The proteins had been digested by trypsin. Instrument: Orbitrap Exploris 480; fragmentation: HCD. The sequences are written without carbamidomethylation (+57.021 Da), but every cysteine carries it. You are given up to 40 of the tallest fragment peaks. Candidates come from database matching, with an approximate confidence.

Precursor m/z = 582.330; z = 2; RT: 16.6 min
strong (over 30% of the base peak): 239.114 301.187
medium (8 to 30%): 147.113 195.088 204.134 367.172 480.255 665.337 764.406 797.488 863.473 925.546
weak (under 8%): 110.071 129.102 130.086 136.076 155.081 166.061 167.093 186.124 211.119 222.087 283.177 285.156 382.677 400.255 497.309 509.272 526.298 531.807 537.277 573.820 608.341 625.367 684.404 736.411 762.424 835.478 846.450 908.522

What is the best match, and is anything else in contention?
THQIGQVVPGK
ID confidence: very strong, 99%
Competing matches: none

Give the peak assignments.
y3 at 301.187; b2 at 239.114; b7 at 764.406; b8 at 863.473; b3 at 367.172; y9 at 925.546; b6 at 665.337; y2 at 204.134; y1 at 147.113; y8 at 797.488; b4 at 480.255; y7 at 684.404; y4 at 400.255; y10++ at 531.807; y1-H2O at 129.102; y3-H2O at 283.177; a2 at 211.119; y9-NH3 at 908.522; a7 at 736.411; b10++ at 509.272; b8-NH3 at 846.450; int. GQV at 285.156; y1-NH3 at 130.086; a8 at 835.478; y2-H2O at 186.124; imm. H at 110.071; prec-NH3++ at 573.820; int. PG at 155.081; b5 at 537.277

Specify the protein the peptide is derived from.
Small ribosomal subunit protein bS1 (rpsA, A0A2A2UMP7, Streptomyces albidoflavus), residues 293 to 303 (shared; other genes: 1).

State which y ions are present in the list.
y1, y2, y3, y4, y7, y8, y9 and y10.